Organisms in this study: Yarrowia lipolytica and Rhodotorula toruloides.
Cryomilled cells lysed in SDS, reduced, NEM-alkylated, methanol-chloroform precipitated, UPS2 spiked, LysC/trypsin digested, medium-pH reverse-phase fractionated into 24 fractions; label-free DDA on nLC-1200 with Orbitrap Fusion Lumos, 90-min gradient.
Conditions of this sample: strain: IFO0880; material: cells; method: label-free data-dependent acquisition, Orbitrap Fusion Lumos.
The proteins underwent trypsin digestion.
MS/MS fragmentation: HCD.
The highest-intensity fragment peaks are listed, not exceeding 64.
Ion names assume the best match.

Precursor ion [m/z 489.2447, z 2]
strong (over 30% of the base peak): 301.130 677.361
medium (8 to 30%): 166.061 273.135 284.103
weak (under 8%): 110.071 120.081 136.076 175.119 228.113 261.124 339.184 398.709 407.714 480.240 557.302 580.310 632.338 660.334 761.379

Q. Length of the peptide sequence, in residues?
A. 7 residues.

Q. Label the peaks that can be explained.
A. 110.071 immonium H, 136.076 immonium Y, 175.119 y1, 261.124 int(PY), 273.135 a2, 301.130 b2, 339.184 y5++, 398.709 y6-H2O++, 407.714 y6++, 480.240 p-H2O++, 580.310 y4, 660.334 y5-NH3, 677.361 y5

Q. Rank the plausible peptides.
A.
#1 YHPYLER | 0.99

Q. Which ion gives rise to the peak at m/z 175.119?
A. m/z 175.119 represents y1, namely the last residue (R), charge 1+.

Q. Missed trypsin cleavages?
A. Zero.

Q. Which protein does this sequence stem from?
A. Transcription coactivator, histone acetyltransferase (Rt10032_c12g4705, A0A511KJY0, Rhodotorula toruloides), residues 133 to 139 (shared; other genes: 3).

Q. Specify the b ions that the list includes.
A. b2.